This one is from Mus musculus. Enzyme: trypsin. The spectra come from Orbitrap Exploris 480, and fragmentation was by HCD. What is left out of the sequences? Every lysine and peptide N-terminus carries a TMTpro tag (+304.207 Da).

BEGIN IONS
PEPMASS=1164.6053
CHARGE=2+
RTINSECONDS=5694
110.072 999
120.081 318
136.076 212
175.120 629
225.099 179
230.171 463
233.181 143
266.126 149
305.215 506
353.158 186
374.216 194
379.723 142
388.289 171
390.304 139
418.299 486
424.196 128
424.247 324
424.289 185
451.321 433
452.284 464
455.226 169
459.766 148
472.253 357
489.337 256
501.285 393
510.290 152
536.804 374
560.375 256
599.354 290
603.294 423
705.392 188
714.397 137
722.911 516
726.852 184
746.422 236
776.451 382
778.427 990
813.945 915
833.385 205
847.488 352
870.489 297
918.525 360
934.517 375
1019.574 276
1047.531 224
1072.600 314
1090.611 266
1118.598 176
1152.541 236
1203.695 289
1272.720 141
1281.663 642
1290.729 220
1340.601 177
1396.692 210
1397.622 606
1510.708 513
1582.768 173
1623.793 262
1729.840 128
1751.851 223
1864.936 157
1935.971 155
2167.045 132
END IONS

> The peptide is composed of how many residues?
Residues: 16.

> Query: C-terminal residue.
Arginine, symbol R.

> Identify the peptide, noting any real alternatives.
FFFWDYGNAFLLEAQR
Certainty: 0.90
Also possible: none in contention

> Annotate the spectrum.
1281.663 is y11, 175.120 is y1, 305.215 is tag ion, 452.284 is b1, 120.081 is F immonium, 599.354 is b2, 746.422 is b3, 1047.531 is b5, 136.076 is Y immonium, 1396.692 is y12, 374.216 is y3, 424.289 is a1, 1118.598 is y10, 1582.768 is y13, 1729.840 is y14

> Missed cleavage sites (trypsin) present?
None were missed.

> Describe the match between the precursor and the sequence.
m/z calculated: 1164.5923. Resulting error: +11.2 ppm.

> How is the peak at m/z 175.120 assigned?
m/z: 175.120 | Ion: y1 | Description: the last residue (R), charge 1+